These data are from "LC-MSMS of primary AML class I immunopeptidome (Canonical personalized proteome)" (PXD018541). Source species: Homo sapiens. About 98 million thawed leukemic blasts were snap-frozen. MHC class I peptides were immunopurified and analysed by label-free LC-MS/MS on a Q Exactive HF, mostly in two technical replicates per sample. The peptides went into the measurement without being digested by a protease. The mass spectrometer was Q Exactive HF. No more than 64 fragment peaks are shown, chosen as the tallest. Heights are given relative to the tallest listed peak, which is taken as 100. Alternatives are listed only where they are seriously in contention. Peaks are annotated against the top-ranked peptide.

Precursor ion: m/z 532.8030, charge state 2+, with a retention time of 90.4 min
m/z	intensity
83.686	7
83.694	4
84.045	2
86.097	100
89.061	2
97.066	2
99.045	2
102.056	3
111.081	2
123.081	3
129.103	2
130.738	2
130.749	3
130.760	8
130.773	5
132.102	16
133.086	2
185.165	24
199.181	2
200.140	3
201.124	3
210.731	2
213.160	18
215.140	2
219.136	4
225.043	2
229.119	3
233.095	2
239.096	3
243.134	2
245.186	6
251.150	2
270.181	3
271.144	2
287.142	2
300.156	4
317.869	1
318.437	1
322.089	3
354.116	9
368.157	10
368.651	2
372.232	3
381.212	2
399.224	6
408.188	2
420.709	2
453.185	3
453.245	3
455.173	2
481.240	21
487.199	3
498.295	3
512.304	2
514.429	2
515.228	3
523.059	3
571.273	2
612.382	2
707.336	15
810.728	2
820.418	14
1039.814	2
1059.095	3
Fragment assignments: 132.102 [y1 +L], 245.186 [y2 +I], 368.157 [b3 +TEH], 481.240 [b4 +I], 707.336 [b6 +PE], 820.418 [b7 +I], 453.245 [a4], 215.140 [internal EI-CO], 243.134 [internal EI], 251.150 [internal HI], 84.045 [immonium E-H2O], 86.097 [immonium L/I], 102.056 [immonium E]
Rank 1: TEHIPEIIL - very strong, 99%
PTMs: none | Elemental formula: C49H81N11O15 | Precursor error: +0.1 ppm | Intensity explained: 52% | Species: Homo sapiens | Precursor neutral mass: 1063.591 Da | Order not fixed by the main ion series: T1-H3, P5-E6